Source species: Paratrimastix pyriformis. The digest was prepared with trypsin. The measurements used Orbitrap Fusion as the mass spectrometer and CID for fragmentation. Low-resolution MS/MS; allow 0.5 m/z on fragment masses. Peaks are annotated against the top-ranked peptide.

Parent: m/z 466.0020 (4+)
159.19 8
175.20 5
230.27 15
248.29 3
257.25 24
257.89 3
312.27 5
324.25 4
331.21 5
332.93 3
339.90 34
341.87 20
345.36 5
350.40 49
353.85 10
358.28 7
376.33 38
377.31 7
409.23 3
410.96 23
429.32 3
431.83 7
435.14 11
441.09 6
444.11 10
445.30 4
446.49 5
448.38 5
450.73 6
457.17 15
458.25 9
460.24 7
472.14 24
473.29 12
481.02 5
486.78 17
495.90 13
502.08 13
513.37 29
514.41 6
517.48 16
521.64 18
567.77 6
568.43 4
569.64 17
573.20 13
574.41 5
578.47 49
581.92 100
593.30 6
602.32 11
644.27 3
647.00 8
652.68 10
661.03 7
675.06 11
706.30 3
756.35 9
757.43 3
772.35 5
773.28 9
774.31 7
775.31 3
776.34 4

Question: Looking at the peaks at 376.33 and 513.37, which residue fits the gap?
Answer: The interval measures 137.04 and matches histidine (H), residue mass 137.06.

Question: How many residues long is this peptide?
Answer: The peptide has 11 residues.

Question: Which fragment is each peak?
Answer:
  159.19 W immonium
  257.25 y2^2
  350.40 y3^2
  353.85 b4^2
  376.33 y1
  377.31 y1 iso1
  410.96 b5^2
  460.24 b6^2
  472.14 y5^2 or b2
  502.08 y10^3
  513.37 y2
  514.41 y2 iso1
  517.48 b7^2
  521.64 y6^2
  578.47 y7^2
  581.92 b8^2
  647.00 y8^2
  675.06 b9^2
  706.30 b4

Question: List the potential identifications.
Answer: [TMT6plex]-QNPHNVNEWHK[TMT6plex] (confident, 99%)

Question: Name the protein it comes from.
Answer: Pre-mRNA-splicing factor SYF1 (PAPYR_5977, A0ABQ8ULS6), residues 321 to 331.

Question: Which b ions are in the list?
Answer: b4, b5, b6, b7, b8 and b9.

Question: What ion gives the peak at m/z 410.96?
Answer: m/z 410.96 is due to b5^2, that is, the first 5 residues (QNPHN), charge 2+.

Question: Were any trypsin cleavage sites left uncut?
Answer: No site was missed.